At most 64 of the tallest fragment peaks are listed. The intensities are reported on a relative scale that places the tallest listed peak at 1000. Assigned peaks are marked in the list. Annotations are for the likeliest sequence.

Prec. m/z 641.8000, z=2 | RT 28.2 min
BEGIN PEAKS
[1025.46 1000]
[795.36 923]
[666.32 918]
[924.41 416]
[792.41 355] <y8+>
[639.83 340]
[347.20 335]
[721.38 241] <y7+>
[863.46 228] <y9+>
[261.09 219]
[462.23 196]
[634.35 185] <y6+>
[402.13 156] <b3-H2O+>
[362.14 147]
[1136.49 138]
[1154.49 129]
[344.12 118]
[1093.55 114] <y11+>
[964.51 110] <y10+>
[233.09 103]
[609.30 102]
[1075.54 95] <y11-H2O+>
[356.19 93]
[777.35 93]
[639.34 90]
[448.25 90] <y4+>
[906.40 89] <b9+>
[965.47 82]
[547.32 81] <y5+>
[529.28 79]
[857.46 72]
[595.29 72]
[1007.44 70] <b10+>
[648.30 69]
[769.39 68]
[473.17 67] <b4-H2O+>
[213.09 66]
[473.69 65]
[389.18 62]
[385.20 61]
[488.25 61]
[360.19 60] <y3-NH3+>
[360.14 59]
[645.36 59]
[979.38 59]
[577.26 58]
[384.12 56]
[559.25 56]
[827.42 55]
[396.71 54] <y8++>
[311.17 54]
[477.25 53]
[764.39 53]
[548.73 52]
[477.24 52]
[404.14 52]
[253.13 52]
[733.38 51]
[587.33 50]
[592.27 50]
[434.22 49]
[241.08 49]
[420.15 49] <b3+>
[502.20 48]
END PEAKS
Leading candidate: [+42.0106]-M[+15.9949]ETAASSVATTR (0.99)
Molecular formula: C50H87N15O22S; Theoretical neutral mass: 1281.5871 Da; Precursor error: -1.3 ppm; Backbone bonds with an ion: 10 of 11

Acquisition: Sample from Arabidopsis thaliana. Sample conditions: extract: IgG bead affinity purification, in-gel tryptic digest. Digestion: trypsin. What were the spectra measured on? maXis.